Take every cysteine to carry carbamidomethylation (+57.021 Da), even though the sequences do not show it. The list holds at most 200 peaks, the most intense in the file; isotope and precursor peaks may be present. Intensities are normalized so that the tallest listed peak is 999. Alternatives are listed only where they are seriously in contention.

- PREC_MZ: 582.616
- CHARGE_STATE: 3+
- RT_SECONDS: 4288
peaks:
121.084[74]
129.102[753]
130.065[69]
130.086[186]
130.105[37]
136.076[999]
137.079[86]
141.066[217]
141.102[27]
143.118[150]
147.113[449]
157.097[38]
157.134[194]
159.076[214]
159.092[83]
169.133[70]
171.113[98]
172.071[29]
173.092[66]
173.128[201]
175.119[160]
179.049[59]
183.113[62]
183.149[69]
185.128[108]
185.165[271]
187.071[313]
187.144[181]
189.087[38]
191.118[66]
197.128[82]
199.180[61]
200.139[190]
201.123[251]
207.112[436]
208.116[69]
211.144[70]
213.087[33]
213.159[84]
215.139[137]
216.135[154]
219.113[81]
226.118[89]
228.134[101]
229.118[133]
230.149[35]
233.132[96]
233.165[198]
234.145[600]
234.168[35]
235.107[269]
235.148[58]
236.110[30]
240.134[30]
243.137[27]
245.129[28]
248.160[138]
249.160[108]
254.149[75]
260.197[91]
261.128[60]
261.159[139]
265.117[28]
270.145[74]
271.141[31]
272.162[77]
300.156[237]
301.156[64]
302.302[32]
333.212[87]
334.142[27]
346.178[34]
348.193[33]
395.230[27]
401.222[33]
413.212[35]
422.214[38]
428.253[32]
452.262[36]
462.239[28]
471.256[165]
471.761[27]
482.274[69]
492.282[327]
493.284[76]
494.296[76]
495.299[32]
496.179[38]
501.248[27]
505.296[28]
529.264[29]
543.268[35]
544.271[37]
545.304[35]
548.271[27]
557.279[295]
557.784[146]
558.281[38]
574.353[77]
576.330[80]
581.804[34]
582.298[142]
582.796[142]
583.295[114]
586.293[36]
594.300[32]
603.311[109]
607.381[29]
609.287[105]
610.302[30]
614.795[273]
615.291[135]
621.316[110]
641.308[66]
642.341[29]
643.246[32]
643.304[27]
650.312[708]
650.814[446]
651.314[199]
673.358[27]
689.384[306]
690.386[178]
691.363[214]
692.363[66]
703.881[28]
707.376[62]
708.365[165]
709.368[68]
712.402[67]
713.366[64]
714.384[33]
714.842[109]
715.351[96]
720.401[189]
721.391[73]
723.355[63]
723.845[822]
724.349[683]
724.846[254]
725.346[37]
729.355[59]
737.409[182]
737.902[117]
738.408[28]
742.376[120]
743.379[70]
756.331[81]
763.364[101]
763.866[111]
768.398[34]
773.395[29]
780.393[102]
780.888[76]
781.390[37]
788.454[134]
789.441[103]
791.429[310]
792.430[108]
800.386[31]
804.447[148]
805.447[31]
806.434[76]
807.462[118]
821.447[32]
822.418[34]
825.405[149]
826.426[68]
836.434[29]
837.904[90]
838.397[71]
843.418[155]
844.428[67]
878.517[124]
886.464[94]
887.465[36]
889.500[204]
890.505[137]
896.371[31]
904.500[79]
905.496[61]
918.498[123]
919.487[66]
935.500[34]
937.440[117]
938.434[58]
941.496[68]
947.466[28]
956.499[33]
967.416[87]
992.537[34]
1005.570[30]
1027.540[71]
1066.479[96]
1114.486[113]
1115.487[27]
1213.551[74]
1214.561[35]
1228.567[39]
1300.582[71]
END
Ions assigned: 147.11 = y_1 +K | 234.15 = y_2 +S | 333.21 = y_3 +V | 505.30 = y_5 +TA | 576.33 = y_6 +A | 691.36 = y_7 +D | 804.45 = y_8 +I | 941.50 = y_9 +H | 471.26 = y_9^2 | 557.28 = y_11^2 +GD | 1228.57 = y_12 +D | 614.80 = y_12^2 | 650.31 = y_13^2 +A | 723.85 = y_14^2 +F | 780.39 = y_15^2 +I | 837.90 = y_16^2 +D | 187.07 = b_2 +AD | 300.16 = b_3 +I | 129.10 = y_1-H2O | 130.09 = y_1-NH3 | 216.14 = y_2-H2O | 673.36 = y_7-H2O | 548.27 = y_11-H2O^2 | 641.31 = y_13-H2O^2 | 714.84 = y_14-H2O^2 | 159.08 = a_2 | 272.16 = a_3 | 334.14 = int FAD | 130.11 = y_1-H2O M+1 | 235.15 = y_2 M+1 | 471.76 = y_9^2 M+1 | 557.78 = y_11^2 M+1 | 558.28 = y_11^2 M+2 | 615.29 = y_12^2 M+1 | 650.81 = y_13^2 M+1 | 651.31 = y_13^2 M+2 | 692.36 = y_7 M+1 | 724.35 = y_14^2 M+1 | 724.85 = y_14^2 M+2 | 725.35 = y_14^2 M+3 | 780.89 = y_15^2 M+1 | 781.39 = y_15^2 M+2 | 805.45 = y_8 M+1
Suggested sequence: ADIFADGDHIDATAVSK, 99%
Elemental formula: C75H116N20O28
Monoisotopic mass: 1744.8268 Da
Intensity explained: 37%
Cleavages seen: 14 of 16
Observed mass: 1744.826 Da

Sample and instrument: Cleaved with trypsin.